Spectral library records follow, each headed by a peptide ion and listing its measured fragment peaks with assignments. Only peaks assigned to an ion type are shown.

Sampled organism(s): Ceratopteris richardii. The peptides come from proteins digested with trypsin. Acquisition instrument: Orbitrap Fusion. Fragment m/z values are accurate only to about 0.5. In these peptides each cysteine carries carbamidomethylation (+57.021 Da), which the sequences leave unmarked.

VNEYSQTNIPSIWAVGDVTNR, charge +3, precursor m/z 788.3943
289.15[8] [y2]; 390.24[13] [y3]
489.32[8] [y4]; 509.23[8] [y9^2]
604.35[32] [y5]; 644.34[7] [y6-17]
657.95[92] [y12^2]; 661.34[100] [y6]
662.34[27] [y6 M+1]; 714.29[12] [y13^2]
721.34[10] [b6]; 760.38[38] [y7]
761.32[16] [y7 M+1]; 766.75[16] [b13^2]
802.62[40] [b14^2]; 822.20[12] [y15^2]
831.42[24] [y8]; 832.51[8] [y8 M+1]
852.00[40] [b15^2]; 880.62[22] [b16^2]
929.59[9] [y17^2]; 936.41[13] [b8]
937.45[6] [b8 M+1]; 987.77[18] [b18^2]
1017.51[18] [y9]; 1018.50[11] [y9 M+1]
1031.50[11] [b9-18]; 1032.47[32] [b9-17]
1033.49[15] [b9-17 M+1]; 1049.47[67] [b9]
1050.49[28] [b9 M+1]; 1314.70[9] [y12]
1346.60[16] [b12]; 1347.70[8] [b12 M+1]
Chance of being right: 0.99

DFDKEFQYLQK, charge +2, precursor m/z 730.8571
542.35[30] [y8^2]; 551.12[22] [y4]
599.60[28] [y9^2]; 635.09[18] [b5]
673.33[59] [y10^2]; 679.22[18] [y5]
721.82[100] [precursor-18^2]; 826.22[38] [y6]
827.22[20] [y6 M+1]; 910.11[13] [b7]
955.22[46] [y7]; 956.23[30] [y7 M+1]
1186.19[16] [b9]; 1314.35[14] [b10]
1315.32[14] [b10 M+1]
Chance of being right: 0.99

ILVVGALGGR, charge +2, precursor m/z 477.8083
199.11[13] [a2]; 227.12[36] [b2]
289.15[30] [y3]; 326.23[34] [b3]
364.80[23] [y8^2]; 397.32[17] [a4]
402.21[14] [y4]; 425.29[39] [b4]
468.55[100] [precursor-18^2]; 530.23[81] [y6]
531.33[38] [y6 M+1]; 553.29[11] [b6]
629.33[60] [y7]; 630.22[25] [y7 M+1]
666.42[36] [b7]; 667.49[13] [b7 M+1]
728.36[74] [y8]; 729.33[32] [y8 M+1]
Chance of being right: 0.95

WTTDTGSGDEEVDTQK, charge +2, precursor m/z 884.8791
491.28[30] [y4]; 504.25[18] [b4]
590.39[24] [y5]; 721.22[42] [a7]
741.59[53] [y14^2]; 830.29[18] [y7-18]
848.56[100] [y7]; 875.97[66] [precursor-18^2]
1020.55[91] [y9]; 1164.47[70] [y11]
1179.37[21] [b11]; 1180.38[18] [b11 M+1]
1250.49[19] [a12]; 1265.46[66] [y12]
1278.46[28] [b12]; 1481.53[24] [y14]
Chance of being right: 0.99

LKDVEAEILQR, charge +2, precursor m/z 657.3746
242.19[13] [b2]; 357.05[9] [b3]
416.25[15] [y3]; 456.20[9] [b4]
529.26[13] [y4]; 600.86[24] [y10^2]
648.04[80] [precursor-18^2]; 729.40[48] [y6]
730.37[13] [y6 M+1]; 785.49[11] [b7]
858.45[52] [y7]; 859.44[15] [y7 M+1]
898.46[13] [b8]; 957.52[31] [y8]
958.61[10] [y8 M+1]; 1011.56[9] [b9]
1072.58[100] [y9]; 1073.48[48] [y9 M+1]
1139.53[9] [b10]
Chance of being right: 0.99

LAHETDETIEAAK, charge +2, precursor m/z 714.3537
322.20[5] [b3]; 552.27[3] [b5]
622.40[100] [y11^2]; 632.42[3] [y6]
658.12[12] [y12^2]; 705.10[21] [precursor-18^2]
761.32[7] [y7]; 876.37[4] [y8]
897.56[2] [b8]; 977.45[15] [y9]
978.39[10] [y9 M+1]; 1010.45[2] [b9]
1106.44[18] [y10]; 1107.41[9] [y10 M+1]
1243.57[3] [y11]
Chance of being right: 0.99